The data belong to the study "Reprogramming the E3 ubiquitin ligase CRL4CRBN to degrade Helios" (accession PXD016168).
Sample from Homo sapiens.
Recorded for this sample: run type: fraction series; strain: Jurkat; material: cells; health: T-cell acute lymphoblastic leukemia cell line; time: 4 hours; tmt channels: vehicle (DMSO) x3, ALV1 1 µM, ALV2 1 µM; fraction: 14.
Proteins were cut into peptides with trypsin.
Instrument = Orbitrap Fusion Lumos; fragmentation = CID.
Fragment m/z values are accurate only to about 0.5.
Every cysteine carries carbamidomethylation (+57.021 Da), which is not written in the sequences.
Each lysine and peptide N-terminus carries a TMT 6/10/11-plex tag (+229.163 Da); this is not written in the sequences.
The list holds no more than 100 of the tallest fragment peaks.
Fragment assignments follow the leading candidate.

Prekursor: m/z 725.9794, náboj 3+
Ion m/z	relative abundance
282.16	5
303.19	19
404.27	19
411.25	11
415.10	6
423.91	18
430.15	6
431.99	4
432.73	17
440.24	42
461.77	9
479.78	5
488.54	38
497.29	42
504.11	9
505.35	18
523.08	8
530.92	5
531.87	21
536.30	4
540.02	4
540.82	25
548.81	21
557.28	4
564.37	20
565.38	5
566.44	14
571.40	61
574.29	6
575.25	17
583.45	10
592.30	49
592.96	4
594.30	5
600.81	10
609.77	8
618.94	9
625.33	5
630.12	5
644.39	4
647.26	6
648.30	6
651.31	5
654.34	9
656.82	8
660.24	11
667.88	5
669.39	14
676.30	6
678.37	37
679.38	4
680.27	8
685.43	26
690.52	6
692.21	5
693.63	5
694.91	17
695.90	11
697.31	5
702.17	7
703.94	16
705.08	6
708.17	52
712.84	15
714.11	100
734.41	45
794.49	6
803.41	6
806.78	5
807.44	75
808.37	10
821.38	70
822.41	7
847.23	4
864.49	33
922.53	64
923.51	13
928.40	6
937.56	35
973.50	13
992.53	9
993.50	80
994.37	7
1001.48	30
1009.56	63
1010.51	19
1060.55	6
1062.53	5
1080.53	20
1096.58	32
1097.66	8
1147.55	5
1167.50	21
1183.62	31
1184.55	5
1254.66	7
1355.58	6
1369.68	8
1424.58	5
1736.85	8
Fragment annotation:
- 303.19: y2 +QR
- 440.24: y3 +H
- 571.40: y4 +M
- 734.41: y5 +Y
- 821.38: y6 +S
- 411.25: y6++
- 922.53: y7 +T
- 461.77: y7++
- 1009.56: y8 +S
- 505.35: y8++
- 1096.58: y9 +S
- 548.81: y9++
- 1183.62: y10 +S
- 592.30: y10++
- 656.82: y11++ +E
- 1369.68: y12 +G
- 685.43: y12++
- 404.27: b2 +SS
- 564.37: b3 +C
- 807.44: b5 +NE
- 864.49: b6 +G
- 993.50: b7 +E
- 1080.53: b8 +S
- 540.82: b8++
- 1167.50: b9 +S
- 1254.66: b10 +S
- 1355.58: b11 +T
- 1736.85: b14 +SYM
- 937.56: b15++ +H
- 1001.48: b16++ +Q
- 583.45: y10-H2O++
- 1062.53: b8-H2O
- 531.87: b8-H2O++
- 575.25: b9-H2O++
- 618.94: b10-H2O++
- 669.39: b11-H2O++
- 712.84: b12-H2O++
- 794.49: b13-H2O++
- 536.30: a3
- 678.37: b4 or b11++
- 992.53: b16-H2O++ or y8-NH3
- 565.38: b3 M+1
- 808.37: b5 M+1
- 822.41: y6 M+1
- 923.51: y7 M+1
- 994.37: b7 M+1
- 1010.51: y8 M+1
- 1097.66: y9 M+1
- 1184.55: y10 M+1
Possible sequences:
  SSCNEGESSSTSYMHQR (0.99)
Chemical formula: C82[13C]4H135N26[15N]O35S2 | Calculated mass: 2174.9160 Da | Explained intensity: 67% | Backbone bonds with an ion: 14 of 16 | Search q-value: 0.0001 | Organism: Homo sapiens | Observed mass: 2174.916 Da